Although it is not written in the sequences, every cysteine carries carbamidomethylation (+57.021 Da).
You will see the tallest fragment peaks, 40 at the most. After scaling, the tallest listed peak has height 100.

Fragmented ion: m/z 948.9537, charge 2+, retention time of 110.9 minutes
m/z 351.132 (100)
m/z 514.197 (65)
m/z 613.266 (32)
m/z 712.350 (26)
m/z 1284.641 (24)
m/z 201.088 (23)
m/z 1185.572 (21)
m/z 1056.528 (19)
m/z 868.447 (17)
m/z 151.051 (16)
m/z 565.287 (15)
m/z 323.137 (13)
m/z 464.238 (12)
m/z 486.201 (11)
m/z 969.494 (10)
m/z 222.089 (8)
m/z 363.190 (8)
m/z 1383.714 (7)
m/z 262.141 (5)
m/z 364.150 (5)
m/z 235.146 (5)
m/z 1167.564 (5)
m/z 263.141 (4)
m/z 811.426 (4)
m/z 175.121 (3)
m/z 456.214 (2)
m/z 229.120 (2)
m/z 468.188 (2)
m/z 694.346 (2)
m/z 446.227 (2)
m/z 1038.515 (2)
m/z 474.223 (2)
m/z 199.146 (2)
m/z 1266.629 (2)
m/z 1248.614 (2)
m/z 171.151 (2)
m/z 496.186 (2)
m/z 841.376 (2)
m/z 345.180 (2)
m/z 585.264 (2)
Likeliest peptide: AGAEYVVESTGVFTTTDK and a sodium ion in place of a proton (+21.982 Da), position not fixed by the fragments [strong]
Neutral mass: 1895.893 Da
Explained peaks: 262.14 = y2, 363.19 = y3, 464.24 = y4, 565.29 = y5, 712.35 = y6, 811.43 = y7, 868.45 = y8, 969.49 = y9, 1056.53 = y10, 1185.57 = y11, 1284.64 = y12, 1383.71 = y13, 351.13 = b4, 514.20 = b5, 613.27 = b6, 841.38 = b8, 345.18 = y3-H2O, 446.23 = y4-H2O, 694.35 = y6-H2O, 1038.52 = y10-H2O, 1167.56 = y11-H2O, 1266.63 = y12-H2O, 496.19 = b5-H2O, 323.14 = a4, 486.20 = a5, 585.26 = a6, 171.15 = internal-VV-CO, 199.15 = internal-VV, 229.12 = internal-VE, 235.15 = internal-YV-CO, 263.14 = internal-YV

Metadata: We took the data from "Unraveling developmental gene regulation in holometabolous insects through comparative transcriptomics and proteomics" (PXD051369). The analysed material came from Bombyx mori. Sample conditions: material: whole animal; time: egg, freshly laid (white); stage: egg. Cleaved with trypsin. The mass spectrometer used was Orbitrap Exploris 480, with HCD as the fragmentation method.